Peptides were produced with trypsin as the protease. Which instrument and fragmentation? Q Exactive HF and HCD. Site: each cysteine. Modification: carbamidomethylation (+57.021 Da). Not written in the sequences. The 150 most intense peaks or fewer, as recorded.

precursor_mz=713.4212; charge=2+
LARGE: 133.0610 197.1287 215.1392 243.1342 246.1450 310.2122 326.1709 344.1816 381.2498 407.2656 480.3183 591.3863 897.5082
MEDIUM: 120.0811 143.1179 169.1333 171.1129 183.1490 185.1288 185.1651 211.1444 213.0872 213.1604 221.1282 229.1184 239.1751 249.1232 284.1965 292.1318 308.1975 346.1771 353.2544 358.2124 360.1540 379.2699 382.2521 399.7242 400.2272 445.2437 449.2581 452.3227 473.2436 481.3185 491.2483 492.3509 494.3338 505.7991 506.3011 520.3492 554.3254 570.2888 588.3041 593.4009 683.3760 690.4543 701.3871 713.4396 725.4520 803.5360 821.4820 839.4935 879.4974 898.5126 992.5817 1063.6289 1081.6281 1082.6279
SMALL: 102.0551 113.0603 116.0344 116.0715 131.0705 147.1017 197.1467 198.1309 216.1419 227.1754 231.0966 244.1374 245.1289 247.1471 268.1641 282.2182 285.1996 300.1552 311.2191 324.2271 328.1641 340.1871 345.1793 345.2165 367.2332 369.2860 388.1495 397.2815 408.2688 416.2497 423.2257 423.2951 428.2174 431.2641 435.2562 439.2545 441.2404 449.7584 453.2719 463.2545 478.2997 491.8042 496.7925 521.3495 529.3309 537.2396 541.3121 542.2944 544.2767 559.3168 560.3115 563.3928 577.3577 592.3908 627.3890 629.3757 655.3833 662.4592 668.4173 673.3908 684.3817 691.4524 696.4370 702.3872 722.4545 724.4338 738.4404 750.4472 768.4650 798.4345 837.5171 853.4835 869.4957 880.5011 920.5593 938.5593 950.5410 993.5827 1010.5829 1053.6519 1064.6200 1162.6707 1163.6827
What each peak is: 133.06 [y1], 246.15 [y2], 345.22 [y3], 416.25 [y4], 529.33 [y5], 725.45 [y7], 243.13 [b2], 344.18 [b3], 491.25 [b4], 588.30 [b5], 701.39 [b6], 798.43 [b7], 897.51 [b8], 1010.58 [b9], 1081.63 [b10], 116.03 [y1-NH3], 229.12 [y2-NH3], 326.17 [b3-H2O], 473.24 [b4-H2O], 570.29 [b5-H2O], 683.38 [b6-H2O], 879.50 [b8-H2O], 992.58 [b9-H2O], 1063.63 [b10-H2O], 215.14 [a2], 463.25 [a4], 560.31 [a5], 673.39 [a6], 143.12 [internal-AV-CO], 169.13 [internal-PV-CO], 171.11 [internal-AV], 183.15 [internal-PL-CO], 185.13 [internal-IA], 185.17 [internal-VI-CO], 197.13 [internal-PV], 211.14 [internal-PL], 213.09 [internal-ET-H2O], 213.16 [internal-VI], 221.13 [internal-TF-CO], 231.10 [internal-ET], 245.13 [internal-FP], 249.12 [internal-TF], 284.20 [internal-VIA], 308.20 [internal-PLP], 310.21 [internal-LPV], 328.16 [internal-TFP-H2O], 346.18 [internal-TFP], 358.21 [internal-FPL], 381.25 [internal-PVIA], 397.28 [internal-IAVI], 407.27 [internal-PLPV], 423.30 [internal-LPVI], 480.32 [internal-PVIAV], 520.35 [internal-PLPVI], 591.39 [internal-PLPVIA], 593.40 [internal-PVIAVI], 102.06 [immonium E], 120.08 [immonium F], 198.13 [internal-PV M+1], 216.14 [a2 M+1], 244.14 [b2 M+1], 247.15 [y2 M+1], 285.20 [internal-VIA M+1], 311.22 [internal-LPV M+1], 382.25 [internal-PVIA M+1], 408.27 [internal-PLPV M+1], 481.32 [internal-PVIAV M+1], 521.35 [internal-PLPVI M+1], 592.39 [internal-PLPVIA M+1], 684.38 [b6-H2O M+1], 702.39 [b6 M+1], 880.50 [b8-H2O M+1], 898.51 [b8 M+1], 993.58 [b9-H2O M+1], 1082.63 [b10 M+1]
Candidate: IETFPLPVIAVIN - 99%
Formula: C69H112N14O18 | Cleavages seen: 11 of 12 | Neutral mass: 1424.828 Da | Termini: one end was not made by the enzyme | Residues the ladder does not order: I1-E2